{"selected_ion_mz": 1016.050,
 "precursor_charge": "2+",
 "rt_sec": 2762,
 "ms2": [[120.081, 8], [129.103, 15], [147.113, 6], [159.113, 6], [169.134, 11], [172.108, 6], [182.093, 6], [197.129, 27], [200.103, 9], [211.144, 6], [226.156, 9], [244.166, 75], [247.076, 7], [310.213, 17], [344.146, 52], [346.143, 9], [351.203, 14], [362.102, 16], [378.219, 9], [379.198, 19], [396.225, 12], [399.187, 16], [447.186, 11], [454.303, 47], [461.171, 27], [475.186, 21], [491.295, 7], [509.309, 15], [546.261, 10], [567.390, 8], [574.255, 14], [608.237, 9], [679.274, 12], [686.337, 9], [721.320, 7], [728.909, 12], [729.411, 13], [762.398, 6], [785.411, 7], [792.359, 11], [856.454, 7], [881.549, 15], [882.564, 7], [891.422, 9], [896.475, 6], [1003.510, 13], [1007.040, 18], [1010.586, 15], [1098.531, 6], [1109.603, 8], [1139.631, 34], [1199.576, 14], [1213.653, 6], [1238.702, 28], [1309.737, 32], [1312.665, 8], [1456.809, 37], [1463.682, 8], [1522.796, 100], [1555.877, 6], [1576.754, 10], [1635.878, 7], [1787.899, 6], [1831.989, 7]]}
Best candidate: QAPVIPLITGQRVEDTFF
How sure: 0.90
Modifications: none
Matched intensity: 31%
Bond coverage: 6 of 17
Source protein: A-type ATP synthase subunit A (atpA, Q6LYE7)
Location: 203-220
Neutral mass: 2030.085 Da
Cleavage: one end was not made by the enzyme
Residues the ladder does not order: Q1-A2, P3-V4, P6-L7, G10-F18
Peaks accounted for: 1098.531 [y9] | 1199.576 [y10] | 1312.665 [y11] | 1522.796 [y13] | 1635.878 [y14] | 1831.989 [y16] | 200.103 [b2] | 396.225 [b4] | 509.309 [b5] | 182.093 [b2-H2O] | 379.198 [b4-NH3] | 491.295 [b5-H2O] | 172.108 [a2] | 1007.040 [p-H2O++] | 310.213 [internal PVI] | 344.146 [internal VED] | 120.081 [imm(F)]

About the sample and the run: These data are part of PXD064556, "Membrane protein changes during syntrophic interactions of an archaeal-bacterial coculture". The study covers Nitratidesulfovibrio vulgaris str. Hildenborough and Methanococcus maripaludis S2. The sample: treatment: monoculture; material: whole cells; medium: CCMA medium, anaerobic, 37 °C; time: stationary phase. Protease for the digest: trypsin. Instrument: Orbitrap Exploris 480; fragmentation: HCD.